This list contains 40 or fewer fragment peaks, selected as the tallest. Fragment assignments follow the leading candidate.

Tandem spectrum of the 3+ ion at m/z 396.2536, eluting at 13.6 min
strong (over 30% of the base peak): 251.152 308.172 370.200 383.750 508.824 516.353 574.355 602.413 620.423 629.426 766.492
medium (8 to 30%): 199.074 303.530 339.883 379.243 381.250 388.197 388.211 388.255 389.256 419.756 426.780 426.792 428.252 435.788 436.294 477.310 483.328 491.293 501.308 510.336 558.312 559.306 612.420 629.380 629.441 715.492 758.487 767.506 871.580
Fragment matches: 388.255 (y3 +KLQ), 516.353 (y4 +K), 629.441 (y5 +L), 766.492 (y6 +H), 383.750 (y6++), 508.824 (y8++ +HL), 308.172 (b3 +GIH), 558.312 (b5 +LH), 379.243 (int HLK), 388.211 (int HLH)
Proposed sequence: GIHLHLKKLQ
Reliability: near certain
Modifications: none | Theoretical neutral mass: 1185.7346 Da | Explained intensity: 34% | Bond coverage: 6 of 9 | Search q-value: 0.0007 | Measured neutral mass: 1185.739 Da | Residues the ladder does not order: G1-I2, K8-Q10

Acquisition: The material is from Mus musculus. Experimental condition: material: liver; extract: endogenous peptide extract. Digestion enzyme: none used. Which instrument? timsTOF HT.